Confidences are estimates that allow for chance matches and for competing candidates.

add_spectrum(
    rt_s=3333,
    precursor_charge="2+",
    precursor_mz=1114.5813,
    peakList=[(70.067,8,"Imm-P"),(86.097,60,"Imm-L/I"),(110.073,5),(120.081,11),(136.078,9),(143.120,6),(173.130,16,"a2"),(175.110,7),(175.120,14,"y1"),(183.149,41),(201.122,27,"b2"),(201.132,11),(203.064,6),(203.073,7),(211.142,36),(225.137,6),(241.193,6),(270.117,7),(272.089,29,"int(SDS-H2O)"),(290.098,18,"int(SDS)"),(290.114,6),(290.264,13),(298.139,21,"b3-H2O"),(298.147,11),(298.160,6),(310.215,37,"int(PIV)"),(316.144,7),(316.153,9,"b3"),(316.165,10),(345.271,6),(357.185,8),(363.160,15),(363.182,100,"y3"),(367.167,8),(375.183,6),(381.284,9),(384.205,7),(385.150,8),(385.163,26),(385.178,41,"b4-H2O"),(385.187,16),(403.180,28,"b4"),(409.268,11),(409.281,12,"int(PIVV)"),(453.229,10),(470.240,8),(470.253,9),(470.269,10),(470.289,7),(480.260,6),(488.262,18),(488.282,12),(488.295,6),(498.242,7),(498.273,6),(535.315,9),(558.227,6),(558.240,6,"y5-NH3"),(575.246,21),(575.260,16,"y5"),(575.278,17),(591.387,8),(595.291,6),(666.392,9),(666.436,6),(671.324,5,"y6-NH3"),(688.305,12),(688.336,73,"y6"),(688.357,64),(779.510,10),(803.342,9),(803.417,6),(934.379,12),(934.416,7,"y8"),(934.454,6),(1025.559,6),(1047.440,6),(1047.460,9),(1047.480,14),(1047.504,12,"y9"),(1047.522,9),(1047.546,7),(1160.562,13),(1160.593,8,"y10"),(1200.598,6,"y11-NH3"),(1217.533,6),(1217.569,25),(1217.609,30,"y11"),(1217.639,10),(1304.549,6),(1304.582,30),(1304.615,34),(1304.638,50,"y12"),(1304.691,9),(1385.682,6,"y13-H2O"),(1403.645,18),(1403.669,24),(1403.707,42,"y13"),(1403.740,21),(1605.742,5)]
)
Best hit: LSDSIPIVVSGLLMDLPDGMR (0.99)
Molecular formula: C97H166N24O31S2; Calculated mass: 2227.1592 Da; Error: -5.0 ppm; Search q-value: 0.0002

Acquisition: organism=Streptomyces globisporus. Recorded for this sample: material: mycelium; setting: rhizosphere isolate of wild medicinal plants; medium: ISP-4 broth; time: 3 days growth; extract: intracellular proteins, tryptic digest. Enzymatic digestion was performed using trypsin. The data come from TripleTOF 5600.